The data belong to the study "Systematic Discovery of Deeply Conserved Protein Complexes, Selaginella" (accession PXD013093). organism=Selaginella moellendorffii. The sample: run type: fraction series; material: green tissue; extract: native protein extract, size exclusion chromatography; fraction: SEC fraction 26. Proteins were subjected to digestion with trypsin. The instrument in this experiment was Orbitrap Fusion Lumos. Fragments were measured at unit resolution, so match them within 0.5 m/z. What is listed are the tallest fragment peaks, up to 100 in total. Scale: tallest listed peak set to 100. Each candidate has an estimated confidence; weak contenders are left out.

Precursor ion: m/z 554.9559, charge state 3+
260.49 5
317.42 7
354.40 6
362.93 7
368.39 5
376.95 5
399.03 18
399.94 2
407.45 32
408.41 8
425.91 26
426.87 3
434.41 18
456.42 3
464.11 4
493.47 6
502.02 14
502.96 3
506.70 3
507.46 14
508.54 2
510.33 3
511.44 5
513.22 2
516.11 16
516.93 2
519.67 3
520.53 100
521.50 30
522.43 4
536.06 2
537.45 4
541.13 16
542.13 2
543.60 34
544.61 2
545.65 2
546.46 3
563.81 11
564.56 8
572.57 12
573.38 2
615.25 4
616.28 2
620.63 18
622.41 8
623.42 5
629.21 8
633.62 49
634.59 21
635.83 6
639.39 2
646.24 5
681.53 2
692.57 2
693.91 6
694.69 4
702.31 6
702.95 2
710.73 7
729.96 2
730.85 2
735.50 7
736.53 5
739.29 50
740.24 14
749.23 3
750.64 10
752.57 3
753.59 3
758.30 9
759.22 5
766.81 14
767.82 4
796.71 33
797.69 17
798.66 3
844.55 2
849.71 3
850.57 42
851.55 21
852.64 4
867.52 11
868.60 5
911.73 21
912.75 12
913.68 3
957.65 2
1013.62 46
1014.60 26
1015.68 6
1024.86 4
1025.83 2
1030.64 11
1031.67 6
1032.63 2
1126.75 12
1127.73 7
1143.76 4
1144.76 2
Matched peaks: 407.45 y3, 520.53 y4, 633.62 y5, 796.71 y6, 399.03 y6^2, 911.73 y7, 456.42 y7^2, 1024.86 y8, 710.73 y11^2, 739.29 y12^2, 510.33 b4, 639.39 b5, 752.57 b6, 376.95 b6^2, 867.52 b7, 434.41 b7^2, 1030.64 b8, 516.11 b8^2, 1143.76 b9, 572.57 b9^2, 622.41 b5-17, 408.41 y3 iso1, 521.50 y4 iso1, 634.59 y5 iso1, 797.69 y6 iso1, 868.60 b7 iso1, 912.75 y7 iso1, 1025.83 y8 iso1, 1031.67 b8 iso1, 1144.76 b9 iso1
Interpretation: WGEHELDYLLFLK 99%
Mass error: +0.3 ppm; Matched intensity: 49%; Cleavages seen: 9 of 12; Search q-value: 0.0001; Observed mass: 1661.846 Da; Stretches of unproven order: E3-H4, F11-K13